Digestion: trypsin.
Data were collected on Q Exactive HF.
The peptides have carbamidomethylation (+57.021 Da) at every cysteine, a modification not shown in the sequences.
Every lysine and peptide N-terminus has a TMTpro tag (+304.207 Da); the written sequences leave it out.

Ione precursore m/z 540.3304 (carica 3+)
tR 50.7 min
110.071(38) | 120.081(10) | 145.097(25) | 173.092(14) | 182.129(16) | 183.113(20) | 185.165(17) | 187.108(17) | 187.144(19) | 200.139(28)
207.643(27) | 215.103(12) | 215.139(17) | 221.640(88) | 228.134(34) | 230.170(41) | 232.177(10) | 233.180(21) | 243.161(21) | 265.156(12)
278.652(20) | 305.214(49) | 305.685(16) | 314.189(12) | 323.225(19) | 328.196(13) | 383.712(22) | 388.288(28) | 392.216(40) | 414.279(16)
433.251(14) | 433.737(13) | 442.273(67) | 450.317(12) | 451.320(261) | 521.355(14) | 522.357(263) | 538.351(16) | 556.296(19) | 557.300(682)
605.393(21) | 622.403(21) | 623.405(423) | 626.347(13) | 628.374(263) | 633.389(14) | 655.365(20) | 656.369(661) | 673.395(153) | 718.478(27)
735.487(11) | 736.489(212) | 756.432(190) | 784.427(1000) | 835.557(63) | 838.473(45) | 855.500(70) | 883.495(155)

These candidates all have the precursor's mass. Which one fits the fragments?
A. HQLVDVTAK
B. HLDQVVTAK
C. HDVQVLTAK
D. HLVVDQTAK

C, i.e. HDVQVLTAK. How many b and y ions does each candidate match? 5 for A, 5 for B, 11 for C and 5 for D.

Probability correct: 99%
Identified fragments: 110.071 = immonium H; 145.097 = internal TA-CO; 173.092 = internal TA; 187.108 = internal DV-CO; 187.144 = internal LT-CO; 200.139 = internal VQ-CO; 215.103 = internal DV; 215.139 = internal LT; 221.640 = b1²⁺; 228.134 = internal VQ; 305.214 = intact tag; 383.712 = b4-H2O²⁺; 414.279 = a1; 433.251 = b5-H2O²⁺; 433.737 = b5-NH3²⁺; 442.273 = b1; 451.320 = y1; 522.357 = y2; 557.300 = b2; 605.393 = y3-H2O; 623.405 = y3; 628.374 = a3; 656.369 = b3; 718.478 = y4-H2O; 736.489 = y4; 756.432 = a4; 784.427 = b4; 835.557 = y5; 855.500 = a5; 883.495 = b5